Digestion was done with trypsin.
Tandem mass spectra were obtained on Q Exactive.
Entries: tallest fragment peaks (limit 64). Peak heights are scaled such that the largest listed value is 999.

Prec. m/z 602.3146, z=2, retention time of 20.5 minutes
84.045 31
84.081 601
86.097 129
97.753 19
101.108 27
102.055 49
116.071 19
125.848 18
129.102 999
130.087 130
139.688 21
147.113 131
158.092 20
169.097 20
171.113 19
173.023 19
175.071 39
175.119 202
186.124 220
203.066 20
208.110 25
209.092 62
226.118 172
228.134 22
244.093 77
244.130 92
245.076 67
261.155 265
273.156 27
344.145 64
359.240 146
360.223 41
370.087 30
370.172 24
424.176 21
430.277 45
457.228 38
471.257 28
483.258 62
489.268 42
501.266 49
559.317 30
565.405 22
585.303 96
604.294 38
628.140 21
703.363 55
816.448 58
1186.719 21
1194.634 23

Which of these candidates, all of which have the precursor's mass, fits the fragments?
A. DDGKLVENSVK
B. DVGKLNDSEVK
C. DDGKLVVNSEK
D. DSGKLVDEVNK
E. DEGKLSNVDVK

DSGKLVDEVNK, listed as D. In terms of matched b and y ions, the counts are 1 for A, 1 for B, 1 for C, 9 for D and 2 for E.

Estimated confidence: very high
Assigned peaks: 84.045 -> Imm-E-H2O, 84.081 -> Imm-K-NH3, 86.097 -> Imm-L/I, 101.108 -> Imm-K, 102.055 -> Imm-E, 129.102 -> y1-H2O, 130.087 -> y1-NH3, 147.113 -> y1, 175.071 -> a2, 203.066 -> b2, 244.130 -> y2-NH3, 261.155 -> y2, 273.156 -> int(SGK), 344.145 -> int(VDE), 360.223 -> y3, 370.172 -> b4-H2O, 457.228 -> int(LVDE), 471.257 -> y4-H2O, 483.258 -> b5-H2O, 489.268 -> y4, 501.266 -> b5, 604.294 -> y5, 703.363 -> y6, 816.448 -> y7